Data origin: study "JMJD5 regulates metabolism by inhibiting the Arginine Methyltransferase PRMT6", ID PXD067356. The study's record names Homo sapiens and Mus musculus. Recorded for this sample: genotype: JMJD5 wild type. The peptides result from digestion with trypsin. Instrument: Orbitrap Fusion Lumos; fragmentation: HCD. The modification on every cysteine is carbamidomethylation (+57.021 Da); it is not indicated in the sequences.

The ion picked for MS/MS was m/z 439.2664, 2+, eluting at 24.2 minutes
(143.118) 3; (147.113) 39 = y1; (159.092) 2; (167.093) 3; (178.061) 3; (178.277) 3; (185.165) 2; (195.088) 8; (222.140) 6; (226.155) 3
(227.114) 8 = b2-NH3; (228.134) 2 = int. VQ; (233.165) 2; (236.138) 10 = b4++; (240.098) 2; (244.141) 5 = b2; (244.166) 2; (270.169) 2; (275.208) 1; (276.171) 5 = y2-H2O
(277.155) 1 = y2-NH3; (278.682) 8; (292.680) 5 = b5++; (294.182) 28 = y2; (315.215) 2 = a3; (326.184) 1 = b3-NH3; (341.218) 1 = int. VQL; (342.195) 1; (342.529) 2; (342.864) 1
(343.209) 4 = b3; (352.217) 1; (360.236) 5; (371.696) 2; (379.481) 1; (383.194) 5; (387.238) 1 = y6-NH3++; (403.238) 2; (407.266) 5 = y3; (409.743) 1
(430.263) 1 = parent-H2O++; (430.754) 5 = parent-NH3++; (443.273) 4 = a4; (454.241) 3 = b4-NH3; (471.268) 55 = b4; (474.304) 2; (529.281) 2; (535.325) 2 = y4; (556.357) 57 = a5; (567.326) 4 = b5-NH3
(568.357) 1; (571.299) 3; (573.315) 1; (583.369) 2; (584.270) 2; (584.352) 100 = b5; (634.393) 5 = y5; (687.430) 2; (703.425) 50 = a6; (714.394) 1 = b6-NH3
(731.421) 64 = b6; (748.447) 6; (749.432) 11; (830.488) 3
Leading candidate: SRVQLFK
Match probability: 0.99
Other possibilities: nothing close
Monoisotopic mass: 876.5181 Da
Explained intensity: 82%
Backbone bonds with an ion: 5 of 6